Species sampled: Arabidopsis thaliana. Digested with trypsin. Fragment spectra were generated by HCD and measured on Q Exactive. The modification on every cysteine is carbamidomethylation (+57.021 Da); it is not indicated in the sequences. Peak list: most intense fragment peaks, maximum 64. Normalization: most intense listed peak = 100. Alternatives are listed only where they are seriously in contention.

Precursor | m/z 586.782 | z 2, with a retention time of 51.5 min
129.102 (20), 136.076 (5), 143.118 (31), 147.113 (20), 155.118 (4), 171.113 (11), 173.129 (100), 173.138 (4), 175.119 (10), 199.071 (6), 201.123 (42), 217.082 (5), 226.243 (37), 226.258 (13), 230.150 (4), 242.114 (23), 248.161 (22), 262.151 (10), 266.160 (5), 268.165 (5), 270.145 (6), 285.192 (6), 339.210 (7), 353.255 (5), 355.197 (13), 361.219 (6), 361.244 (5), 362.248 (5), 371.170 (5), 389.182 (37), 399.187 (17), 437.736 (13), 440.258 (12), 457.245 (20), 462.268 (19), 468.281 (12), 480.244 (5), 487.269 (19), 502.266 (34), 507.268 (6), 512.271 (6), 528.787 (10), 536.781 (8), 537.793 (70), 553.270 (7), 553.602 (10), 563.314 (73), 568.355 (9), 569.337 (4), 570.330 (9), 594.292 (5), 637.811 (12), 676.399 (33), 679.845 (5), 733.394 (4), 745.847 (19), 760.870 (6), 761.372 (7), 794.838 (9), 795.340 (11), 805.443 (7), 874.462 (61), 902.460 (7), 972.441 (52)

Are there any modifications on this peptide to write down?
Yes, as follows: phosphorylation on S3.

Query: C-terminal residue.
Arginine, i.e. R.

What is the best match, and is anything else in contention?
TVS[Phospho]EITTVSR
P(correct): 0.99

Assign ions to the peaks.
173.129 -> a_2, 175.119 -> y_1, 201.123 -> b_2, 262.151 -> y_2, 270.145 -> b_3-H3PO4, 361.219 -> y_3, 399.187 -> b_4-H3PO4, 437.736 -> y_8-H3PO4²⁺, 462.268 -> y_4, 487.269 -> y_9-H3PO4²⁺, 512.271 -> b_5-H3PO4, 537.793 -> parent-H3PO4²⁺, 563.314 -> y_5, 676.399 -> y_6, 805.443 -> y_7, 874.462 -> y_8-H3PO4, 972.441 -> y_8

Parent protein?
Putative RING-H2 finger protein ATL12 (ATL12, Q9SL78), residues 319 to 328; number of other genes with the same peptide: 2.

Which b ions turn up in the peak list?
b2.